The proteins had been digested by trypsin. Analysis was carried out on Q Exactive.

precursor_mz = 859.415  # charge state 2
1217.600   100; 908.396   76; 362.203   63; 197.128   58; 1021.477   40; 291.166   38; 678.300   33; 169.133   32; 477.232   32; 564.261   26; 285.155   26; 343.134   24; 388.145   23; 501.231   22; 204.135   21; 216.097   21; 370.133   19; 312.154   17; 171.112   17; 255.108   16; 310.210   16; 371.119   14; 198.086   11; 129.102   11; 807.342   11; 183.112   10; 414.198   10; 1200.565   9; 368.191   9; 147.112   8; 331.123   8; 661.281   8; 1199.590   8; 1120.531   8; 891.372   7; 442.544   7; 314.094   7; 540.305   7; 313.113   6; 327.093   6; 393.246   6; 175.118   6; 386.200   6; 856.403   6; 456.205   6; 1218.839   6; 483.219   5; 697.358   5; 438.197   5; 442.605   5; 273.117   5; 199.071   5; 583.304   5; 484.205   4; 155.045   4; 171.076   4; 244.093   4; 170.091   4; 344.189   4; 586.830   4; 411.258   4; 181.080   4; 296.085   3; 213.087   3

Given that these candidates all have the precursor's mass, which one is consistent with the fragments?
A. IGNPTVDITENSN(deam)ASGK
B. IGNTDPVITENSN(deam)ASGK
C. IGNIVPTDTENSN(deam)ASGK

B: IGNTDPVITENSN(deam)ASGK. Ion matches (b and y): 13 for A, 17 for B and 11 for C.

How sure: 0.99
Fragment matches:
* 1217.600 = y12
* 908.396 = y9
* 362.203 = y4
* 197.128 = int(PV)
* 1021.477 = y10
* 291.166 = y3
* 678.300 = y7
* 169.133 = int(PV-CO)
* 477.232 = y5
* 564.261 = y6
* 285.155 = b3
* 388.145 = int(GNTD)
* 501.231 = b5
* 204.135 = y2
* 216.097 = int(NT)
* 312.154 = int(DPV)
* 171.112 = b2
* 255.108 = int(GNT-H2O)
* 310.210 = int(PVI)
* 198.086 = int(NT-H2O)
* 129.102 = y1-H2O
* 807.342 = y8
* 1200.565 = y12-NH3
* 368.191 = b4-H2O
* 147.112 = y1
* 331.123 = int(NTD)
* 661.281 = y7-NH3
* 1199.590 = y12-H2O
* 1120.531 = y11
* 891.372 = y9-NH3
* 540.305 = int(PVITE)
* 313.113 = int(NTD-H2O)
* 386.200 = b4
* 483.219 = b5-H2O
* 697.358 = b7
* 273.117 = int(GNT)
* 484.205 = b5-NH3
* 244.093 = int(EN)
* 344.189 = y4-H2O
* 411.258 = int(PVIT)
* 213.087 = int(DP)